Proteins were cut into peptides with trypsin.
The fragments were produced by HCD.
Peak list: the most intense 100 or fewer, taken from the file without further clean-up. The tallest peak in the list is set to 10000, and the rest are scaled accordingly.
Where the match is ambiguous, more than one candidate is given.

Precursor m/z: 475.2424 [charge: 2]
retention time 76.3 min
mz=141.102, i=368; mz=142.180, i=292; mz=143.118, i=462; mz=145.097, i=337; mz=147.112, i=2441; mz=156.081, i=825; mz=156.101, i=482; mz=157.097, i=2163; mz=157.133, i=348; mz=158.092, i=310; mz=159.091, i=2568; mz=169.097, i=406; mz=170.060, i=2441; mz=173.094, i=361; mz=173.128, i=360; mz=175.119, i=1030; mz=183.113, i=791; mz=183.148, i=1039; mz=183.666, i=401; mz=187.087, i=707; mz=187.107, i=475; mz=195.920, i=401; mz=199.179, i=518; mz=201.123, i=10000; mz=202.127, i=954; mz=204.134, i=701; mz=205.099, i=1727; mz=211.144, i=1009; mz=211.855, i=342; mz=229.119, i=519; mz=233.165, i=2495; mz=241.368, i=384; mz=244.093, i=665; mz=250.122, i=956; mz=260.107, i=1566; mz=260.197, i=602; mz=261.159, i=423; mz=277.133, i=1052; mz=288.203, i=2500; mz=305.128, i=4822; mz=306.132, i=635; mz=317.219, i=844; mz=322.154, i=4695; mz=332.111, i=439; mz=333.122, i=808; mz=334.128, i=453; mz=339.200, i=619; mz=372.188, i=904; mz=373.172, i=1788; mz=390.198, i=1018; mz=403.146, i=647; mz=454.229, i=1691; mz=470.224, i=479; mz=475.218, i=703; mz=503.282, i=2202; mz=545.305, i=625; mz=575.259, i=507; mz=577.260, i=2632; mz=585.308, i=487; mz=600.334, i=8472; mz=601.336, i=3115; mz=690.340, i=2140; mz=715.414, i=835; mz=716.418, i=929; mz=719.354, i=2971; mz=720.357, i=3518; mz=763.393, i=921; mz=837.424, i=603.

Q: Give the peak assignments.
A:
* 147.112 = y1
* 159.091 = immonium W
* 322.154 = a2
* 339.200 = internal PIQ
* 372.188 = y3-H2O
* 373.172 = y3-NH3
* 390.198 = y3
* 454.229 = internal PIQD
* 503.282 = y4
* 600.334 = y5
* 601.336 = y5 iso1
* 763.393 = y6

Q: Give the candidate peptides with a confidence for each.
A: WYPIQDK
Posterior probability: 0.99

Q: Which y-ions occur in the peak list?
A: y1, y3, y4, y5 and y6.

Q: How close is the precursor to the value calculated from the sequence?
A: From the calculated m/z, 475.2425, an error of -0.3 ppm follows.